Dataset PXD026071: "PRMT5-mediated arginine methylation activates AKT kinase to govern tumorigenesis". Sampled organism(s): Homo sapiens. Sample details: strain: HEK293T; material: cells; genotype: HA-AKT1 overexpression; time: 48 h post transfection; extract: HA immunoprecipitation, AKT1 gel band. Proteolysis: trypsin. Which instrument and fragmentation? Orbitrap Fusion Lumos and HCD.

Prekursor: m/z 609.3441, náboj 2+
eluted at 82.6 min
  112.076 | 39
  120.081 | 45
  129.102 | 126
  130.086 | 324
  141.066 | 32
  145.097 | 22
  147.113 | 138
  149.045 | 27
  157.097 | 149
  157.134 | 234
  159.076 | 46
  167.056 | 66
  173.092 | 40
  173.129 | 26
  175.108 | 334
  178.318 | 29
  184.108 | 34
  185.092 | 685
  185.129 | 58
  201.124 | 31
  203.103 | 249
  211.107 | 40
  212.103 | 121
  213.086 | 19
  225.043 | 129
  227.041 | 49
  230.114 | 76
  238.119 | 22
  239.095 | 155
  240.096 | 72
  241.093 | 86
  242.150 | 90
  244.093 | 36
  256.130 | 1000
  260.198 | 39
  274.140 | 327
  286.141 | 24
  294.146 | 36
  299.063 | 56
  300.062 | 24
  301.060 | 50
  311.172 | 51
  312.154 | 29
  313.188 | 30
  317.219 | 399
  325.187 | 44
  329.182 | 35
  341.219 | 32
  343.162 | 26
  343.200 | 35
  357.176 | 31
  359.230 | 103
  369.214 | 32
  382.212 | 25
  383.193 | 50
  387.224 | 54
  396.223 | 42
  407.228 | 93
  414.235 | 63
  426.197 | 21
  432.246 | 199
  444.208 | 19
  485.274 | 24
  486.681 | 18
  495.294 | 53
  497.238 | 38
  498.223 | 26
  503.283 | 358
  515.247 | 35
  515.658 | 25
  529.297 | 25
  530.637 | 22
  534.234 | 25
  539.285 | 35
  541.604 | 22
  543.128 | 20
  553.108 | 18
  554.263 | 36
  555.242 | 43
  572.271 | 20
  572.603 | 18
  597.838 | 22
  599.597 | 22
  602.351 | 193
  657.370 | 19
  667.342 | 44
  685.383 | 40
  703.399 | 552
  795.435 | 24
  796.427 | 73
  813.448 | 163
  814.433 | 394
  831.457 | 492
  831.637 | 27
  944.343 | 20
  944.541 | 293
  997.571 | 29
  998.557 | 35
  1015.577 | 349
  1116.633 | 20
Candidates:
1. TTAIQTVADGLK (0.99)
Modifications: none; Formula: C52H92N14O19; Error: +6.0 ppm; Matched intensity: 79%; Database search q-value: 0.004; Protein: RAC-alpha serine/threonine-protein kinase (AKT1, P31749); Residues the ladder does not order: none
Fragment annotation: 129.102 [y1-H2O] | 130.086 [y1-NH3] | 145.097 [internal-TA-CO] | 147.113 [y1] | 157.134 [internal-AI-CO] | 173.092 [internal-TA] | 173.129 [internal-TV-CO] | 175.108 [a2] | 185.092 [b2-H2O] | 185.129 [internal-AI] | 201.124 [internal-TV] | 203.103 [b2] | 212.103 [internal-QT-H2O] | 230.114 [internal-QT] | 242.150 [internal-IQ] | 244.093 [internal-ADG] | 256.130 [b3-H2O] | 260.198 [y2] | 274.140 [b3] | 286.141 [internal-VAD] | 311.172 [internal-QTV-H2O] | 313.188 [internal-AIQ] | 317.219 [y3] | 329.182 [internal-QTV] | 343.162 [internal-VADG] | 343.200 [y7-H2O++] | 357.176 [internal-ADGL] | 359.230 [a4] | 369.214 [b4-H2O] | 387.224 [b4] | 407.228 [y8-H2O++] | 414.235 [y4-H2O] | 432.246 [y4] | 485.274 [y5-H2O] | 503.283 [y5] | 602.351 [y6] | 685.383 [y7-H2O] | 703.399 [y7] | 813.448 [y8-H2O] | 814.433 [y8-NH3] | 831.457 [y8] | 944.541 [y9] | 997.571 [y10-H2O] | 998.557 [y10-NH3] | 1015.577 [y10] | 1116.633 [y11]